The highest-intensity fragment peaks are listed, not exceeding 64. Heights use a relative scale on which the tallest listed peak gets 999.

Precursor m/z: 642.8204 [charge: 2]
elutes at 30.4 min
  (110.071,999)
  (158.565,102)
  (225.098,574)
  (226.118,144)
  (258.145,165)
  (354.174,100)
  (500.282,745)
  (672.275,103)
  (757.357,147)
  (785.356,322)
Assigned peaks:
500.282  y4
225.098  b2
672.275  b7
785.356  b8
258.145  y2-NH3
757.357  a8
226.118  internal PQ
110.071  immonium H
Best candidate: HSFADGGIPQQK, probability 90%
Calculated mass: 1283.6258 Da; Precursor mass error: +0.3 ppm; Intensity explained: 94%; Bond coverage: 3 of 11; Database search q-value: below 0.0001; Precursor neutral mass: 1283.626 Da

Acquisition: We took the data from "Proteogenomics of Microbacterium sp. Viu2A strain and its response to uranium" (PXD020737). Origin (species): Microbacterium sp. Peptides were produced with trypsin as the protease. Acquired on Q Exactive HF.